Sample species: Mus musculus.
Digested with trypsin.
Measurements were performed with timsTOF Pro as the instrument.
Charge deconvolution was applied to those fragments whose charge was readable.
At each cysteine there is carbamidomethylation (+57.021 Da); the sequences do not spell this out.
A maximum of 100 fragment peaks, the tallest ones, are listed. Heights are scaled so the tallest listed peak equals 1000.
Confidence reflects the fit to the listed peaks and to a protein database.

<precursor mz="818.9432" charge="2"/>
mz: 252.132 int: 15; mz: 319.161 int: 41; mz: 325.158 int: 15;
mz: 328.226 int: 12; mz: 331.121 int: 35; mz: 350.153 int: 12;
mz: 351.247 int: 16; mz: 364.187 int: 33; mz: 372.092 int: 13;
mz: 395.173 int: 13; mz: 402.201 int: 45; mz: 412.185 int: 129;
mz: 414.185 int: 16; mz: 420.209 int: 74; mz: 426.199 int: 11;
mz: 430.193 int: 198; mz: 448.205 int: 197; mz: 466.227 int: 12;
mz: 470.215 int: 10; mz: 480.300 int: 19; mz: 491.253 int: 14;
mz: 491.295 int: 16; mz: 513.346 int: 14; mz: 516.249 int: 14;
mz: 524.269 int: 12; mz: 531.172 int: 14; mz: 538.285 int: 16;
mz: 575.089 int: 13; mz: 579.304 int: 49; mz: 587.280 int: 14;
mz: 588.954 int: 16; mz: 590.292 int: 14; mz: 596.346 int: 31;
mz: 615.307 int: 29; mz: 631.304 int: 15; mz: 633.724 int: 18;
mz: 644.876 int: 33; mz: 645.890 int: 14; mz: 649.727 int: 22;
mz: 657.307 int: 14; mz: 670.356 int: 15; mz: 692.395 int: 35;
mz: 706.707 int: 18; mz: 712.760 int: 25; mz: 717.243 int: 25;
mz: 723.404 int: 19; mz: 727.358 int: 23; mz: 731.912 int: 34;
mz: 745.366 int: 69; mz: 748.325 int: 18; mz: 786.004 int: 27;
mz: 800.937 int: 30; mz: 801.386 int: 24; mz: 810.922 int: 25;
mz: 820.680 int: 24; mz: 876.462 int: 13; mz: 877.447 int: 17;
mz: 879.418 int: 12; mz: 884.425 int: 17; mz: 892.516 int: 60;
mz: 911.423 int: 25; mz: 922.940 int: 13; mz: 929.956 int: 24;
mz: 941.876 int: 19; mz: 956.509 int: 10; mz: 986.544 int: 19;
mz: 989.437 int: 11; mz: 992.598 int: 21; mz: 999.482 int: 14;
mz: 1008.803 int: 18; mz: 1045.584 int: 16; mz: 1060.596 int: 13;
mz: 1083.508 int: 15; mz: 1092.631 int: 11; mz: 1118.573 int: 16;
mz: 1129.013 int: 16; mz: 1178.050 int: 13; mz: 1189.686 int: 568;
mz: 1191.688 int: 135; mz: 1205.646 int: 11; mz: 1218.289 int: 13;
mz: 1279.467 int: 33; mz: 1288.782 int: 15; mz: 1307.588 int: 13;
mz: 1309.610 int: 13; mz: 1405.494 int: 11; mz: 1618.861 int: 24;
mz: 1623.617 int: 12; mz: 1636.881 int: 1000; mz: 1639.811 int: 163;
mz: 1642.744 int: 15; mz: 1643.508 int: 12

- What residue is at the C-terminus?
  K (lysine).

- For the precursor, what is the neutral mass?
  A neutral mass of 1635.872 Da follows from (m/z − 1.00728) × 2.

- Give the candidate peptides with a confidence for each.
  SSSSVPTVK[Lactyl]LFIDGK
Reliability: fairly high, 90%

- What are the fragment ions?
    319.161 y3
  579.304 y5
  692.395 y6
  892.516 y7
  1092.631 y9
  1189.686 y10
  644.876 y11(2+)
  731.912 y13(2+)
  448.205 b5
  745.366 b8
  1205.646 b11
  723.404 y13-NH3(2+)
  331.121 b4-H2O
  430.193 b5-H2O
  727.358 b8-H2O
  420.209 a5
  1636.881 p

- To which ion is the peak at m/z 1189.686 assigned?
  Assignment for m/z 1189.686: y10, i.e. the last 10 residues (PTVKLFIDGK), charge 1+.